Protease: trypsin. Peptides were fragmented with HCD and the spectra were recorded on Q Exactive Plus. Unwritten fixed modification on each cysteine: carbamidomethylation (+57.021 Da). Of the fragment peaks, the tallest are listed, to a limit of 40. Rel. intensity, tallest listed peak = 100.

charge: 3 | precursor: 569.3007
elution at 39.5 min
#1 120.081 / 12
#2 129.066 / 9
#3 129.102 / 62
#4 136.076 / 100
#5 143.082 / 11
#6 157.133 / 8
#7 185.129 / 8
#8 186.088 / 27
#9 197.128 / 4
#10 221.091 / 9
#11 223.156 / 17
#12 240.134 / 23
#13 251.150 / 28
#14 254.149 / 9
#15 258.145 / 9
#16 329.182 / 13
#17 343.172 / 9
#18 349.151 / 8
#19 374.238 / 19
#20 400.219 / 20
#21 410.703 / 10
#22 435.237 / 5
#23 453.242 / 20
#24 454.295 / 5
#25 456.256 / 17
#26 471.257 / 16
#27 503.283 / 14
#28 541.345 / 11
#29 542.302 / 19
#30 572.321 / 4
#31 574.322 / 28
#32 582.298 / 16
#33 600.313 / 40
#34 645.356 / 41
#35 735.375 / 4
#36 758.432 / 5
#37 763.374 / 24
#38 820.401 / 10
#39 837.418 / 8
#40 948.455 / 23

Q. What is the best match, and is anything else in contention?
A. HITTFYGQLAAEKAGV [99%]

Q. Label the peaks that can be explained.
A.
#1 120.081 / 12 immonium F
#2 129.066 / 9 internal AG
#3 129.102 / 62 unassigned
#4 136.076 / 100 immonium Y
#5 143.082 / 11 internal AA
#6 157.133 / 8 internal LA-CO
#7 185.129 / 8 internal LA
#8 186.088 / 27 internal GQ
#9 197.128 / 4 unassigned
#10 221.091 / 9 internal YG
#11 223.156 / 17 a2
#12 240.134 / 23 internal EK-H2O
#13 251.150 / 28 b2
#14 254.149 / 9 unassigned
#15 258.145 / 9 internal EK
#16 329.182 / 13 internal AEK
#17 343.172 / 9 unassigned
#18 349.151 / 8 internal YGQ
#19 374.238 / 19 y4
#20 400.219 / 20 internal AAEK
#21 410.703 / 10 b7(2+)
#22 435.237 / 5 b4-H2O
#23 453.242 / 20 b4
#24 454.295 / 5 unassigned
#25 456.256 / 17 unassigned
#26 471.257 / 16 unassigned
#27 503.283 / 14 y5
#28 541.345 / 11 unassigned
#29 542.302 / 19 unassigned
#30 572.321 / 4 a5
#31 574.322 / 28 y6
#32 582.298 / 16 b5-H2O
#33 600.313 / 40 b5
#34 645.356 / 41 y7
#35 735.375 / 4 unassigned
#36 758.432 / 5 y8
#37 763.374 / 24 b6
#38 820.401 / 10 b7
#39 837.418 / 8 unassigned
#40 948.455 / 23 b8

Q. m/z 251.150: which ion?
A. The peak at m/z 251.150 is b2: the first 2 residues (HI), charge 1+.

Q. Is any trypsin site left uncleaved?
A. Cleavage was missed after K13, for a total of 1.

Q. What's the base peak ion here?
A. At m/z 136.076: immonium Y, corresponding to the immonium ion of tyrosine.